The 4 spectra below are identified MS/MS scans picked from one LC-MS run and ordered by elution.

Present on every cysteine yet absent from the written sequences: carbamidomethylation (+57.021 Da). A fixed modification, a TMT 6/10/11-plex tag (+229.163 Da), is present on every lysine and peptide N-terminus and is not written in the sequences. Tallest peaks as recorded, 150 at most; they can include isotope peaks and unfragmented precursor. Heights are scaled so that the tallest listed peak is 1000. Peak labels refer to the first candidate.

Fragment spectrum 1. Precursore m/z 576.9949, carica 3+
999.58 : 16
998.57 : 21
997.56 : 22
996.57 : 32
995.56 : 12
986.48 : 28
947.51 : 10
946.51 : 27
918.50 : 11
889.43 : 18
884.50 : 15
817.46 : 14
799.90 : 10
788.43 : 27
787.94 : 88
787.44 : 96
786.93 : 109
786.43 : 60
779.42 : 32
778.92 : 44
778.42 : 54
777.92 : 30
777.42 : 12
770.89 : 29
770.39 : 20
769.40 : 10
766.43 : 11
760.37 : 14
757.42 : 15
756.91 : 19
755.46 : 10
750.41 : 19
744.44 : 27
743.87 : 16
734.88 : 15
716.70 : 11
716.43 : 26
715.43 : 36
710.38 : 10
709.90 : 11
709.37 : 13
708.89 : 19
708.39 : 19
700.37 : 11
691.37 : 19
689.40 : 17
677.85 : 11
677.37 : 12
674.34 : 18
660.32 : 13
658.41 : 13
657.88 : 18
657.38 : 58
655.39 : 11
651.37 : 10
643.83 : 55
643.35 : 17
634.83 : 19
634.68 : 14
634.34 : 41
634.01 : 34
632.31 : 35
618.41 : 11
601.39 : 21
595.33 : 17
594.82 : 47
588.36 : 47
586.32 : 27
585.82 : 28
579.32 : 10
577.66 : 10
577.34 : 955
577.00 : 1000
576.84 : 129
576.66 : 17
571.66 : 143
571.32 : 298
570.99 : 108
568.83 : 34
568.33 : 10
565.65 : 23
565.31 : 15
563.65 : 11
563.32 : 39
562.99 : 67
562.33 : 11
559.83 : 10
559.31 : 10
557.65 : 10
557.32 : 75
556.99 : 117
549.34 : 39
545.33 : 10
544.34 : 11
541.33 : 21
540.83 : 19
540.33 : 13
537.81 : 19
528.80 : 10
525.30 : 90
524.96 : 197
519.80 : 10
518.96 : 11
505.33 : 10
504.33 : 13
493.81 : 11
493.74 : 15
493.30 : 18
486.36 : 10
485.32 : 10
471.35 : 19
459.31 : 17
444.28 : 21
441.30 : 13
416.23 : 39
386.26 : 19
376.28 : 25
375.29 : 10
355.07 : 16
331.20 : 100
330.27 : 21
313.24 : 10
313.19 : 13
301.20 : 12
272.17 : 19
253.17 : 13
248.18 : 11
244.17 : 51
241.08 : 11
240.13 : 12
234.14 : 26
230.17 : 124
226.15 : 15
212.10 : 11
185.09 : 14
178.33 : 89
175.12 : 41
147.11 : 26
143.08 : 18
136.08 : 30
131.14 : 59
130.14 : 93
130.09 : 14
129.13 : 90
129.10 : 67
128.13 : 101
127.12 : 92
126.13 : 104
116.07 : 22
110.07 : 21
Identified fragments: 175.12: y1; 272.17: y2; 485.32: y6++; 549.34: y7++; 657.38: y9++; 301.20: b1; 416.23: b2; 632.31: b4; 760.37: b5; 651.37: b8++; 540.33: y7-H2O++; 540.83: y7-NH3++; 570.99: prec-H2O+++; 571.32: prec-NH3+++; 577.00: prec+++; 230.17: intact tag; 126.13: reporter; 127.12: reporter; 128.13: reporter; 129.13: reporter; 130.14: reporter; 131.14: reporter; 541.33: y7-NH3++ isotope; 571.66: prec-NH3+++ isotope; 657.88: y9++ isotope
Rank 1: ADSEQPSKRPR
Assignment confidence: highly likely, 95%
Not ruled out: none close
Theoretical neutral mass: 1727.9684 Da
Share of listed intensity explained: 37%

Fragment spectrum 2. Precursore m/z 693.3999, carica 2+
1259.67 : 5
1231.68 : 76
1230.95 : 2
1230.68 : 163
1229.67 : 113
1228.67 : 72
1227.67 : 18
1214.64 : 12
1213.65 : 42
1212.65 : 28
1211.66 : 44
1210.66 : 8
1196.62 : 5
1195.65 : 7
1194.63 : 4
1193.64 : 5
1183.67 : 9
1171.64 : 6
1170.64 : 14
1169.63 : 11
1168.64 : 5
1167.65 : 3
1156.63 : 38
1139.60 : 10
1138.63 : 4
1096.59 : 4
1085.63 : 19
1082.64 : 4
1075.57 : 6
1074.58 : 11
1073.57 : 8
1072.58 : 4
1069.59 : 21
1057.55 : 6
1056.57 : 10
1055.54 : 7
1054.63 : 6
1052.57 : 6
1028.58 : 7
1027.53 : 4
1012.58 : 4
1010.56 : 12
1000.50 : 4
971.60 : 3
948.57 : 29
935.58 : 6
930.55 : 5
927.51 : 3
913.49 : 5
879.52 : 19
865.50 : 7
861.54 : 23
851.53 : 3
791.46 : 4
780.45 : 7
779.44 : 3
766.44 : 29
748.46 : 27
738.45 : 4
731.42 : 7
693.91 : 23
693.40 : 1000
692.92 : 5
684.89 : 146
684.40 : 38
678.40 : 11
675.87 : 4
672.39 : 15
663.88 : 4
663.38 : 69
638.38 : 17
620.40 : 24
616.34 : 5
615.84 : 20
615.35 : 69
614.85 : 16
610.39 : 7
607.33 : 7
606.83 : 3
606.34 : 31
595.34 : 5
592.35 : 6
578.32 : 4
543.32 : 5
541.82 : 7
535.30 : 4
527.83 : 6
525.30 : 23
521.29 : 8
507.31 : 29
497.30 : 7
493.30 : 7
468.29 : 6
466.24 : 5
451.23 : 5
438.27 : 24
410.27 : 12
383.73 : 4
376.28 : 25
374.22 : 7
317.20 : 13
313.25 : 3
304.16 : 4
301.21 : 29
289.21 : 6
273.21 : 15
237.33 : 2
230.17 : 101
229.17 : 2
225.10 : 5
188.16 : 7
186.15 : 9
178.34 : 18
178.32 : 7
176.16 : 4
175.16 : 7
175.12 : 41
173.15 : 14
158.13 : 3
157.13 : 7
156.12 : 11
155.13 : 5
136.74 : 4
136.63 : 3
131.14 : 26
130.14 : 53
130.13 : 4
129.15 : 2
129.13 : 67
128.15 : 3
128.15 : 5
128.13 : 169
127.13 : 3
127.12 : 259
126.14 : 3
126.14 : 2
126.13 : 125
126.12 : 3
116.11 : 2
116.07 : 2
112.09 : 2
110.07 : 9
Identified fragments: 175.12: y1; 304.16: y2; 451.23: y3; 865.50: y5; 1012.58: y6; 1069.59: y7; 535.30: y7++; 317.20: b1; 374.22: b2; 521.29: b3; 578.32: b4; 935.58: b5; 468.29: b5++; 1082.64: b6; 541.82: b6++; 1211.66: b7; 606.34: b7++; 791.46: y4-NH3; 1052.57: y7-NH3; 289.21: a1; 493.30: a3; 684.40: prec-H2O++; 684.89: prec-NH3++; 693.40: prec++; 112.09: immonium R-NH3; 230.17: intact tag; 126.12: reporter; 126.13: reporter; 126.14: reporter; 127.12: reporter; 127.13: reporter; 128.13: reporter; 129.13: reporter; 130.13: reporter; 130.14: reporter; 131.14: reporter; 693.91: prec++ isotope
Rank 1: SGFGKFER
Assignment confidence: almost certain, 99%
Not ruled out: none close
Theoretical neutral mass: 1384.7869 Da
Share of listed intensity explained: 59%
Likely co-fragmented peptide: AHSIQIMK, 2+, precursor 693.42. Ions: 376.28: y1; 438.27: b2; 507.31: y2; 525.30: b3; 638.38: b4; 748.46: y4; 766.44: b5; 861.54: y5; 879.52: b6; 948.57: y6; 1010.56: b7; 1085.63: y7

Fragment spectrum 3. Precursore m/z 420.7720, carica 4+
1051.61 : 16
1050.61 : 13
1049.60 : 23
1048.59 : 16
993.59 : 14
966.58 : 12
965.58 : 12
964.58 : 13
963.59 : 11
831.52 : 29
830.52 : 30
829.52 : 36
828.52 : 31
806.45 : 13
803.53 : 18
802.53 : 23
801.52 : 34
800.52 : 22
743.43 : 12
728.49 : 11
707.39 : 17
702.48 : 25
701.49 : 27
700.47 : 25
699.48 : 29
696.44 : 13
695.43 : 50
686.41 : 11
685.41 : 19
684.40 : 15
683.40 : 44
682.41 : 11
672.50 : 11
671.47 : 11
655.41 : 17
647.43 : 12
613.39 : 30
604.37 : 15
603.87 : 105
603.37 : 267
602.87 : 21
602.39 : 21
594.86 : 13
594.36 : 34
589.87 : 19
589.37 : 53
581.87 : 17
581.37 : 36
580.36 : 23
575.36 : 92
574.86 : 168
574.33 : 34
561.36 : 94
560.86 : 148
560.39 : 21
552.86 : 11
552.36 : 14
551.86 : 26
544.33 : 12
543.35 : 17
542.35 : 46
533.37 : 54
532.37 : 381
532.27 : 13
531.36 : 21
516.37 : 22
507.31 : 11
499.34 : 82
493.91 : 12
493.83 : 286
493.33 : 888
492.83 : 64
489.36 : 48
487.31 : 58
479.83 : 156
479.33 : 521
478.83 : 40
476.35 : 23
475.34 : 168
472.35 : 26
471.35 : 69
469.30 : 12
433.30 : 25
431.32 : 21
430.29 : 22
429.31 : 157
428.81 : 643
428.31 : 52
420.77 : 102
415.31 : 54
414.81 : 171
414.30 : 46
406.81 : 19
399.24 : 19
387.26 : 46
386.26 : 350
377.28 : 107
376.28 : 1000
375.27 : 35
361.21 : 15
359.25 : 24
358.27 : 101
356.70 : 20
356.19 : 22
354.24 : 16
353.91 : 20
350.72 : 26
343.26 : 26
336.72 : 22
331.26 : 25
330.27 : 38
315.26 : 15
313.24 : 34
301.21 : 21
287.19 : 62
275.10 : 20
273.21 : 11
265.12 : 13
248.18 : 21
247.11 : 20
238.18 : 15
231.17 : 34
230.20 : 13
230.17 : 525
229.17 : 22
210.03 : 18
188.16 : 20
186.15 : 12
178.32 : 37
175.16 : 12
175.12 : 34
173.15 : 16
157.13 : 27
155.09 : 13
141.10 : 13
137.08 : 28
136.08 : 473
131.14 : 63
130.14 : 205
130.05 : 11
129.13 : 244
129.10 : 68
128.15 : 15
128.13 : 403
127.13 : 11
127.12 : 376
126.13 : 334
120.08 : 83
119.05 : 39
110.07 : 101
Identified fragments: 376.28: y1; 475.34: y2; 238.18: y2++; 532.37: y3; 695.43: y4; 287.19: b1; 386.26: b2; 499.34: b3; 428.81: b4++; 493.33: b5++; 574.86: b6++; 603.37: b7++; 359.25: y1-NH3; 594.36: b7-H2O++; 358.27: a2; 471.35: a3; 469.30: KE-H2O internal; 487.31: KE internal; 136.08: immonium Y; 230.17: intact tag; 126.13: reporter; 127.12: reporter; 127.13: reporter; 128.13: reporter; 129.13: reporter; 130.14: reporter; 131.14: reporter; 137.08: immonium Y isotope; 231.17: intact tag isotope; 377.28: y1 isotope; 387.26: b2 isotope; 429.31: b4++ isotope; 472.35: a3 isotope; 476.35: y2 isotope; 493.83: b5++ isotope; 533.37: y3 isotope; 575.36: b6++ isotope; 594.86: b7-H2O++ isotope; 603.87: b7++ isotope; 604.37: b7++ 2nd isotope; 696.44: y4 isotope
Rank 1: GVLKEYGVK
Assignment confidence: almost certain, 99%
Not ruled out: none close
Theoretical neutral mass: 1679.0590 Da
Share of listed intensity explained: 68%

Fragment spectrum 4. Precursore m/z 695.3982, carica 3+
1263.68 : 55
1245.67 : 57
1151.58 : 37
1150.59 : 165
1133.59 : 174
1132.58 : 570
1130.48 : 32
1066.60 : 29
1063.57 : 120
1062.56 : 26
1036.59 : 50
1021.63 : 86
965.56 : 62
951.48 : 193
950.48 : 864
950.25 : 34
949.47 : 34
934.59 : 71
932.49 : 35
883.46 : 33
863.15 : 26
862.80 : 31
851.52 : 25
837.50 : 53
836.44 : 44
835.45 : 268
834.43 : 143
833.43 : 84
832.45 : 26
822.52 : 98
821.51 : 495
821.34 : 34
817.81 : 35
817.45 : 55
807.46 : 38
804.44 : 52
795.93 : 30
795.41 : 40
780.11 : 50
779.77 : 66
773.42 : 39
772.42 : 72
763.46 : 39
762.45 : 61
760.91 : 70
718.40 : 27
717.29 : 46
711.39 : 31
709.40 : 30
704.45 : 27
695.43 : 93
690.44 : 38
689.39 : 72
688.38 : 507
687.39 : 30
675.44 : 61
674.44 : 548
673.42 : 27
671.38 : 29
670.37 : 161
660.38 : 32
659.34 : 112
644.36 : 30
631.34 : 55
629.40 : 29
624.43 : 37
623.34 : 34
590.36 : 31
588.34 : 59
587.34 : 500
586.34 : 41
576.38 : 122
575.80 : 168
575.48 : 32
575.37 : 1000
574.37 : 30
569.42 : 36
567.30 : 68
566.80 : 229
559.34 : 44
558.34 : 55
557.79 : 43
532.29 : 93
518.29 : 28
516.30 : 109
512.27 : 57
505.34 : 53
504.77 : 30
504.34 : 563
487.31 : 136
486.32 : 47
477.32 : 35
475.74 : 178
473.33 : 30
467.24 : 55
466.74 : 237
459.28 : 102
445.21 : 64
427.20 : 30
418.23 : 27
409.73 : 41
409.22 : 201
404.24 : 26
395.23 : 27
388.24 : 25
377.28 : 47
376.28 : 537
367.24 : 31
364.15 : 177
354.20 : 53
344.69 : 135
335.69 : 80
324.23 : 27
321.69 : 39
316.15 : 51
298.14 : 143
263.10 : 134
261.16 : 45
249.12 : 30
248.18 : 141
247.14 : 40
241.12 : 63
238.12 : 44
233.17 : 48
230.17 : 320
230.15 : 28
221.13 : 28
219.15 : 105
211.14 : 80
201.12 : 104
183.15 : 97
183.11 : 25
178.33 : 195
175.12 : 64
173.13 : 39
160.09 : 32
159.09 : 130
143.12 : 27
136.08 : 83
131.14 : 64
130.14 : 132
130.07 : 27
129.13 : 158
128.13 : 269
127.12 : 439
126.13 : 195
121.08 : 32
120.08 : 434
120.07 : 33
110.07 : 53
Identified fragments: 376.28: y1; 504.34: y2; 575.37: y3; 674.44: y4; 821.51: y5; 934.59: y6; 1021.63: y7; 388.24: b2; 459.28: b3; 516.30: b4; 587.34: b5; 688.38: b6; 835.45: b7; 950.48: b8; 1063.57: b9; 1150.59: b10; 1263.68: b11; 486.32: y2-H2O; 487.31: y2-NH3; 558.34: y3-NH3; 670.37: b6-H2O; 1132.58: b10-H2O; 1245.67: b11-H2O; 559.34: a5; 807.46: a7; 173.13: LS-CO internal; 183.11: LS-H2O internal; 201.12: LS internal; 219.15: FV-CO internal; 221.13: TF-CO internal; 233.17: LF-CO internal; 247.14: FV internal; 249.12: TF internal; 261.16: LF internal; 263.10: FD internal; 298.14: DLS-H2O internal; 316.15: DLS internal; 364.15: TFD internal; 120.08: immonium F; 230.17: intact tag; 126.13: reporter; 127.12: reporter; 128.13: reporter; 129.13: reporter; 130.14: reporter; 131.14: reporter; 121.08: immonium F isotope; 377.28: y1 isotope; 505.34: y2 isotope; 576.38: y3 isotope; 588.34: b5 isotope; 671.38: b6-H2O isotope; 675.44: y4 isotope; 689.39: b6 isotope; 822.52: y5 isotope; 951.48: b8 isotope; 1133.59: b10-H2O isotope
Rank 1: SAAGATFDLSLFVAQK
Assignment confidence: almost certain, 99%
Not ruled out: none close
Theoretical neutral mass: 2083.1719 Da
Share of listed intensity explained: 67%

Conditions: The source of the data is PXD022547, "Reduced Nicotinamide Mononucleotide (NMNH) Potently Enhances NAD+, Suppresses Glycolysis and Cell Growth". Organism of origin: Homo sapiens. Experimental condition: material: cultured cells. The digest was prepared with trypsin. Which instrument and fragmentation? Orbitrap Fusion Lumos and HCD.